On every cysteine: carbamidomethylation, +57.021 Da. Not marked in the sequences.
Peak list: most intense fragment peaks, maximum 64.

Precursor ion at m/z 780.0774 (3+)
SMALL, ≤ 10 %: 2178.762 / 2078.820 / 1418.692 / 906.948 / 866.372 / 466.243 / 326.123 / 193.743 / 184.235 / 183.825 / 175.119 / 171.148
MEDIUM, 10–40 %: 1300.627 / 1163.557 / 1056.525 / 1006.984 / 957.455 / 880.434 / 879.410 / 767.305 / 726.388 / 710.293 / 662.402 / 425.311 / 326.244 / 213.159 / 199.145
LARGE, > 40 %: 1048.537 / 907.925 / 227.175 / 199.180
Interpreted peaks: {"y1": 175.119, "y4": 466.243, "y10": 1048.537, "y11": 1163.557, "y12": 1300.627, "y16++": 879.410, "y17++": 907.925, "y18++": 957.455, "y19++": 1006.984, "y20++": 1056.525, "b2": 227.175, "b3": 326.244, "b4": 425.311, "a2": 199.180, "int. VV-CO": 171.148, "int. VV": 199.145, "int. LV": 213.159, "int. PCSIHD": 710.293}
Proposed peptide: LLVVVGPCSIHDPATALEYAGR
Conf.: probable, 90%
Mods: only the fixed ones
Elemental formula: C104H168N28O31S
Error: -2.0 ppm
Share of listed intensity explained: 81%
Bond coverage: 10 of 21
Protein match: Phospho-2-dehydro-3-deoxyheptonate aldolase (ASPBRDRAFT_137439, A0A1L9U532)
Position in protein: 59-80
Stretches of unproven order: P7-I10, P13-E18, Y19-G21

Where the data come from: The biological source of the sample is Aspergillus brasiliensis CBS 101740. The sample: strain: CBS 101740; material: conidia; treatment: untreated control; dose: 0 J/cm2. Proteins were subjected to digestion with trypsin. Source instrument: Q Exactive HF.